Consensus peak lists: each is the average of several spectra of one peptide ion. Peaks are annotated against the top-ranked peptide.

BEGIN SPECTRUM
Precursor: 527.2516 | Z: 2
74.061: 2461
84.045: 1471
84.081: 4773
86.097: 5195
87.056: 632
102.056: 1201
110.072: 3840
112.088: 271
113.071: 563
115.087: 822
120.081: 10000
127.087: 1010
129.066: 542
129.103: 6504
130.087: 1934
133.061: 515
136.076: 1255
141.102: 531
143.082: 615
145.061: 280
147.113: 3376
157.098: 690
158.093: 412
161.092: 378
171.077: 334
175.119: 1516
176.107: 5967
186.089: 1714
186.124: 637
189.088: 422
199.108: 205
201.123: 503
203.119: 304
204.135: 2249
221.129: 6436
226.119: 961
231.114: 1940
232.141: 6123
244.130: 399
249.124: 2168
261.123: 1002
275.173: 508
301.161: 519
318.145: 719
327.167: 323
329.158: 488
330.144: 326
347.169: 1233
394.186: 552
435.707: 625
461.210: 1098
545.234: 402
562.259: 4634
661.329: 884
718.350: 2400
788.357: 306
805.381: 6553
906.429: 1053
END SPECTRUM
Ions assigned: y1 (175.12), y2 (232.14), y3 (347.17), y4 (461.21), y5 (562.26), y6 (661.33), y7 (718.35), y8 (805.38), y9 (906.43), b2 (249.12), y1-NH3 (158.09), y3-H2O (329.16), y3-NH3 (330.14), y5-NH3 (545.23), y8-NH3 (788.36), y8-H2O++ (394.19), b2-H2O (231.11), b3-H2O (318.15), a2 (221.13), int(GV-CO) (129.10), int(SG) (145.06), int(GV) (157.10), int(TS-CO) (161.09), int(TS-H2O) (171.08), int(TS) (189.09), int(VT) (201.12), int(SGV-H2O) (226.12), int(SGV) (244.13), immonium T (74.06), immonium N (87.06), immonium R-NH3 (112.09), immonium F (120.08)
Proposed peptide: FTSGVTNN(+0.98)GR (99%)
Calculated monoisotopic mass: 1052.4887 Da
Matched intensity: 60%
Bonds covered: 9 of 9
Order taken from the database: none

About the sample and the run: Sample from Escherichia coli. Fragmentation by HCD.